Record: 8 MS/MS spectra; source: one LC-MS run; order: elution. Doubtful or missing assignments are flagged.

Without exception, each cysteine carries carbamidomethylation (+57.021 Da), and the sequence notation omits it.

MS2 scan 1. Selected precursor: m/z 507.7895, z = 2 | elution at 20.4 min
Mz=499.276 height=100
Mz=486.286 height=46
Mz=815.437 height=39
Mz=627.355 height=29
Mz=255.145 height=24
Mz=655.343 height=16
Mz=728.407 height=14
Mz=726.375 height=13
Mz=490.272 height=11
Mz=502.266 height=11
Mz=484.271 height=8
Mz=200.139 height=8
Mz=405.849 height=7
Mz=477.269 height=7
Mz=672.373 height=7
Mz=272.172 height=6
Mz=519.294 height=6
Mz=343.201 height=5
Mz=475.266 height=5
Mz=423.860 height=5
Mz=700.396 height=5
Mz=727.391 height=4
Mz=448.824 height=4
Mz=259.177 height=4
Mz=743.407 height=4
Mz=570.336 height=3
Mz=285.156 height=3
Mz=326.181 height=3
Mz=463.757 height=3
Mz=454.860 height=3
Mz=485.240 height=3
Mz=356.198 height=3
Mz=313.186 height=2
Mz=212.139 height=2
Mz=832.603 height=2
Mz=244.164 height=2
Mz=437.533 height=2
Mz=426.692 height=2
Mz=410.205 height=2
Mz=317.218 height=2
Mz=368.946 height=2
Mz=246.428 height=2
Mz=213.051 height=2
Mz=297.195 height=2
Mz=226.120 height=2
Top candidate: RVSELSAPR (tentative); alternatively QLTKSNAPR (speculative)
More than one sequence is compatible with the scan.
Precursor neutral mass: 1013.564 Da
Marked peaks, taking the likeliest candidate:
272.172,y2+
672.373,b6+
743.407,b7+
255.145,y2-NH3+
326.181,b3-NH3+
655.343,b6-NH3+
726.375,b7-NH3+
499.276,prec-NH3++

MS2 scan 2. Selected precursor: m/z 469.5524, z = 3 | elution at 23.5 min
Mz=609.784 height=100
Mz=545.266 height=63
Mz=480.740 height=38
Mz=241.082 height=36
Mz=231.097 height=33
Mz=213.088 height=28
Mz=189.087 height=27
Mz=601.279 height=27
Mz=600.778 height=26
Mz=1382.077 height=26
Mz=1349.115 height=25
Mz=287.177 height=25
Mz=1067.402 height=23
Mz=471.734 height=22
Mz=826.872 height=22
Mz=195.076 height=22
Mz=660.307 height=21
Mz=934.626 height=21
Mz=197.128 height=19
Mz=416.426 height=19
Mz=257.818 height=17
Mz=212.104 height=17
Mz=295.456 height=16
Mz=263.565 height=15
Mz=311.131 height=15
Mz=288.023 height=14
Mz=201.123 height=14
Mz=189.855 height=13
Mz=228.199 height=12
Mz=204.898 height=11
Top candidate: STEEEEERLER (firm)
Mods: none; Calculated monoisotopic mass: 1405.6321 Da; Protein: Carnosine N-methyltransferase (CARNMT1, Q8N4J0); Precursor neutral mass: 1405.635 Da
Marked peaks:
287.177,y4++
480.740,y7++
545.266,y8++
609.784,y9++
660.307,y10++
189.087,b2+
471.734,y7-H2O++
600.778,y9-H2O++
213.088,internal-TE-H2O
231.097,internal-TE
601.279,y9-H2O++ 13C

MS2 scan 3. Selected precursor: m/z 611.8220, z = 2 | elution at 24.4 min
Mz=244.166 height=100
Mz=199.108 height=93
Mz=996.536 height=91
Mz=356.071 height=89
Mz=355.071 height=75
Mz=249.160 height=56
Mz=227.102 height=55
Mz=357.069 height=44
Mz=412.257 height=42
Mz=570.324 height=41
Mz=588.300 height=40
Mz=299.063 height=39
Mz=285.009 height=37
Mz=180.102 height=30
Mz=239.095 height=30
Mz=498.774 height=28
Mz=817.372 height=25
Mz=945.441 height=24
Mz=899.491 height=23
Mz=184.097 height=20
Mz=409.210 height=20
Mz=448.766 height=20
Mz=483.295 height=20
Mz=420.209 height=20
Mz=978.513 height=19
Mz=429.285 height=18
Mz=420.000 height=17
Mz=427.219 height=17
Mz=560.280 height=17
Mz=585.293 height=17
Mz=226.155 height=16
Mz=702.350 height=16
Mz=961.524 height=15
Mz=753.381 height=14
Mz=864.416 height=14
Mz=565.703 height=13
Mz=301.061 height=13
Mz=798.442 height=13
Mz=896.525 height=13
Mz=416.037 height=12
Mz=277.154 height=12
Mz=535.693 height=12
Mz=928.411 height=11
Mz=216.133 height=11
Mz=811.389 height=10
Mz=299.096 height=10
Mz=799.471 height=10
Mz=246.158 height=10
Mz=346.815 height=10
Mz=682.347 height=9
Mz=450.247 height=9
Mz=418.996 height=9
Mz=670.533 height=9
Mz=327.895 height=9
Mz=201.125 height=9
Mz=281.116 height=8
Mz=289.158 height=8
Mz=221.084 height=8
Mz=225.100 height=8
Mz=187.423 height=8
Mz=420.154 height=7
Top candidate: EPPQGAHFLAR (fair)
Precursor neutral mass: 1221.629 Da
Marked peaks:
246.158,y2+
899.491,y8+
450.247,y8++
996.536,y9+
498.774,y9++
227.102,b2+
864.416,b8+
199.108,a2+

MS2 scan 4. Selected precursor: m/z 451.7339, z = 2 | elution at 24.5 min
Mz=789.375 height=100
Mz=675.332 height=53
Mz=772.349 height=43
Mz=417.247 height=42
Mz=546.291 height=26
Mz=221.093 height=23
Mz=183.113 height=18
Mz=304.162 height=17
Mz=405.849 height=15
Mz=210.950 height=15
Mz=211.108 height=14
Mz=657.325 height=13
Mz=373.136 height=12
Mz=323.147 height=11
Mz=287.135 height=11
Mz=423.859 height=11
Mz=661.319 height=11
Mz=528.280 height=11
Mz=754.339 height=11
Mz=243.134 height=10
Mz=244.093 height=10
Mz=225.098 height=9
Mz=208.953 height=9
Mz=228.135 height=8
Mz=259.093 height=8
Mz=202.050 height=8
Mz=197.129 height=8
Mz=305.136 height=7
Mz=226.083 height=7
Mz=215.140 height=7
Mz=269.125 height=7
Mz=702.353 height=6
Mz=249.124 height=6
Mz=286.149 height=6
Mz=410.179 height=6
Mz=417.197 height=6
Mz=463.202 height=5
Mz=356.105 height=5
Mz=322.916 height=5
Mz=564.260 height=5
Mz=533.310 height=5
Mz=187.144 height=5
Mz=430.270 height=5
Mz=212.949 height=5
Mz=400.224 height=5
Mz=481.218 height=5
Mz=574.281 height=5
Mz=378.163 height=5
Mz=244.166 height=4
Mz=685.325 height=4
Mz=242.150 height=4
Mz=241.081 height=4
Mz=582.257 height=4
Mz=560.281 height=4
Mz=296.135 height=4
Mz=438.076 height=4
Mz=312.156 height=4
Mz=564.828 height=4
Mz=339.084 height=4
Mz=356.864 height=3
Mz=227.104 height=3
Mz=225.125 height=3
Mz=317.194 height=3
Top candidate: INEEIER (firm)
Mods: none; Calculated monoisotopic mass: 901.4505 Da; Precursor neutral mass: 901.453 Da
Marked peaks:
304.162,y2+
417.247,y3+
546.291,y4+
675.332,y5+
789.375,y6+
228.135,b2+
286.149,y2-H2O+
287.135,y2-NH3+
400.224,y3-NH3+
528.280,y4-H2O+
657.325,y5-H2O+
772.349,y6-NH3+
211.108,b2-NH3+
215.140,internal-EI-CO
225.125,internal-EI-H2O
226.083,internal-NE-H2O
241.081,internal-EE-H2O
243.134,internal-EI
244.093,internal-NE
259.093,internal-EE
373.136,internal-NEE

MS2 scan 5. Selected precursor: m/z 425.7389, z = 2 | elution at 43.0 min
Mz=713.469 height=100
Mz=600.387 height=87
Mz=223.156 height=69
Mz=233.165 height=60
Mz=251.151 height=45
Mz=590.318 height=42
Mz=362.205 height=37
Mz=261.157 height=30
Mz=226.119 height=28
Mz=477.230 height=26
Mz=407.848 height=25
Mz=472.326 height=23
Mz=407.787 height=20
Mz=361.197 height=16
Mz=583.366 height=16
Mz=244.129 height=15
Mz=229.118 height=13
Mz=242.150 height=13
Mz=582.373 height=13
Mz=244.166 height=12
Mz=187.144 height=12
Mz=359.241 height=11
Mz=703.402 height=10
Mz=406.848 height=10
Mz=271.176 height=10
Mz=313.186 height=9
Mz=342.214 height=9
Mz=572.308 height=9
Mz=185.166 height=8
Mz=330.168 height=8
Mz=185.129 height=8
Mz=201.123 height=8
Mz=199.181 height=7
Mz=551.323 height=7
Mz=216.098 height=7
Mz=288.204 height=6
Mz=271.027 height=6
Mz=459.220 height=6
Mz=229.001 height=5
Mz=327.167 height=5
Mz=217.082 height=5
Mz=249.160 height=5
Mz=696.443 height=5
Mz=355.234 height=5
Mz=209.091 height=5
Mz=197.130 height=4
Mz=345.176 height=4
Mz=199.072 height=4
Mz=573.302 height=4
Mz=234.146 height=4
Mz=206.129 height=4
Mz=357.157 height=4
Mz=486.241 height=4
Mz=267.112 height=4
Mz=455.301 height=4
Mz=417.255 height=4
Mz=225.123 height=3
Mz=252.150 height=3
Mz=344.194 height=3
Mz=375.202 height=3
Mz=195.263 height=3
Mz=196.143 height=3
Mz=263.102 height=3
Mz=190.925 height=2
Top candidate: FLLDTNK (good)
Mods: none; Calculated monoisotopic mass: 849.4596 Da; Protein: DNA replication licensing factor MCM6 (MCM6, Q14566); Precursor neutral mass: 849.463 Da
Marked peaks:
362.205,y3+
477.230,y4+
703.402,y6+
261.157,b2+
590.318,b5+
244.129,y2-NH3+
344.194,y3-H2O+
345.176,y3-NH3+
459.220,y4-H2O+
572.308,b5-H2O+
233.165,a2+
330.168,internal-LDT

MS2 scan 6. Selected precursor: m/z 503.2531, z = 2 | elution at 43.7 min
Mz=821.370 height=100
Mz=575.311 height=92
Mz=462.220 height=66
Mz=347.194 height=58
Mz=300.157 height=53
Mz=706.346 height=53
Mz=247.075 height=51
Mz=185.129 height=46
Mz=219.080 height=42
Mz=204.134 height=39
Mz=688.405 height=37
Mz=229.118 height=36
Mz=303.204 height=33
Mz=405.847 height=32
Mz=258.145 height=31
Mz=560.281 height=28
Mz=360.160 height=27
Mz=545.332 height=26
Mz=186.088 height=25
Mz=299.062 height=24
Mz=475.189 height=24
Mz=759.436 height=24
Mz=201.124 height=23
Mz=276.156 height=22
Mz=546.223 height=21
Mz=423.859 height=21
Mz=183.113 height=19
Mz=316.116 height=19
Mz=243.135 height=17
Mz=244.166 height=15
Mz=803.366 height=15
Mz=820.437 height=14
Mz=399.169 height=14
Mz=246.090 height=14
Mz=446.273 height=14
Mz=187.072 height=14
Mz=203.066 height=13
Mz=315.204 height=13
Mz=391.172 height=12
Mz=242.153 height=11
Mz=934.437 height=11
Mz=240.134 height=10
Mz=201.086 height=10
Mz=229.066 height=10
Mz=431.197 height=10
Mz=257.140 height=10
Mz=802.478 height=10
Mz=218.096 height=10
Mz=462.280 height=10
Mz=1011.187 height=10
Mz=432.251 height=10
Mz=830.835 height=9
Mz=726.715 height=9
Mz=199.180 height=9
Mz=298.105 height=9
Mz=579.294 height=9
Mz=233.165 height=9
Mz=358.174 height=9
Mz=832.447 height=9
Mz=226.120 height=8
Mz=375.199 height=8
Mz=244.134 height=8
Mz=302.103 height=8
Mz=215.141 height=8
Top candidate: ALDMLDAEK (firm)
Mods: none; Calculated monoisotopic mass: 1004.4848 Da; Protein: Exportin-5 (XPO5, Q9HAV4); Precursor neutral mass: 1004.492 Da
Marked peaks:
276.156,y2+
347.194,y3+
462.220,y4+
575.311,y5+
706.346,y6+
821.370,y7+
185.129,b2+
300.157,b3+
431.197,b4+
258.145,y2-H2O+
803.366,y7-H2O+
298.105,internal-DAE-H2O
316.116,internal-DAE
360.160,internal-LDM
475.189,internal-DMLD

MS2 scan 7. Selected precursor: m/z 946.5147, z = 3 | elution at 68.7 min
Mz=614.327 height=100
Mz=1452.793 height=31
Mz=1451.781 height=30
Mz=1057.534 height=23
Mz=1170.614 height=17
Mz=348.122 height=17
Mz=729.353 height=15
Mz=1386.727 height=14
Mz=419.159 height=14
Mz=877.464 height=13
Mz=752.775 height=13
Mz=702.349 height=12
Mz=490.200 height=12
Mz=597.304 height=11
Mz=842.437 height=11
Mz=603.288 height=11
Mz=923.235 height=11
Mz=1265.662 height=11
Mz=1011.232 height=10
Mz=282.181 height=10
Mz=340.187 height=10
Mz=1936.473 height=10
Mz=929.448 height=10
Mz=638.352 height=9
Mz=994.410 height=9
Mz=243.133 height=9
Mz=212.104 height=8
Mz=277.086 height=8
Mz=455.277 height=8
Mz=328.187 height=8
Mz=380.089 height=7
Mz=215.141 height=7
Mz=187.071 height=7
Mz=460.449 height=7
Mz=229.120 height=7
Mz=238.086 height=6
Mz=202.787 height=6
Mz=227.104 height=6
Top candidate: AAM(ox)EALVVEVTKQPAIISQLDPVNER (good)
Mods: oxidation on M3; Calculated monoisotopic mass: 2836.5004 Da; Protein: ATP-dependent RNA helicase A (DHX9, Q08211); Precursor neutral mass: 2836.522 Da
Marked peaks:
614.327,y5+
729.353,y6+
842.437,y7+
1057.534,y9+
1170.614,y10+
1451.781,y13+
419.159,b4+
490.200,b5+
603.288,b6+
702.349,b7+
1386.727,b13+
597.304,y5-NH3+
638.352,b7-CH4SO+
229.120,internal-VE
277.086,internal-M(ox)E
282.181,internal-PAI
328.187,internal-VVE
348.122,internal-AM(ox)E
1452.793,y13+ 13C

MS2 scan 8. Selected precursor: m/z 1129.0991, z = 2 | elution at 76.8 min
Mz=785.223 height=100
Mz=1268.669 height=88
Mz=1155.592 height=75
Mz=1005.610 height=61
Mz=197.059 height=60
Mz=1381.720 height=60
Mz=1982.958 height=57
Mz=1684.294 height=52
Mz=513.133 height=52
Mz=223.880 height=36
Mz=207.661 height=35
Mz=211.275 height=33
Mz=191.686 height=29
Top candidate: ESLTFLANLLGASVQEYFVR (tentative)
Precursor neutral mass: 2256.184 Da
Marked peaks:
1155.592,y10+
1268.669,y11+
1381.720,y12+

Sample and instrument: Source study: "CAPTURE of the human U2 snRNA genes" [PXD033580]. Sample: Homo sapiens. Formaldehyde crosslinking, nuclei isolation, urea/SDS washes of chromatin, sonication to 200 bp, streptavidin agarose pull-down of biotinylated dCas9, trypsin digestion; label-free LC-MS/MS on a Q Exactive. Conditions of this sample: strain: HEK293 stably expressing dCas9BAP and BirA; material: crosslinked chromatin; treatment: PSE guide RNA (G6); time: 24 h after guide transfection; extract: streptavidin pull-down of biotinylated dCas9. Digestion: trypsin. The peptide ions were fragmented by HCD; the mass spectrometer was Q Exactive.